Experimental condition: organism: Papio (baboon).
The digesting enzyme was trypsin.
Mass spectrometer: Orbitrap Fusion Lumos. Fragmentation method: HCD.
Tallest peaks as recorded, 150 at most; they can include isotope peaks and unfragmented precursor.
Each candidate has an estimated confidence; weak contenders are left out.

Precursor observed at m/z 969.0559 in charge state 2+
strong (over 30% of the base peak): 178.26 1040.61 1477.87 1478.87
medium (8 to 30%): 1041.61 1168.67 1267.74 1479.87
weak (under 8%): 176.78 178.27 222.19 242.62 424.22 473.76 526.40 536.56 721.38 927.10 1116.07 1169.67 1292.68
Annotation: 1040.61: y9, 1168.67: y10 +Q, 1267.74: y11 +V, 1477.87: y13 +PI, 1041.61: y9 iso1, 1169.67: y10 iso1, 1478.87: y13 iso1, 1479.87: y13 iso2
Peptide call: SLSTAPIVQPLSIQDLVR
P(correct): 60%
Close rivals: another sequence or form, probability 40%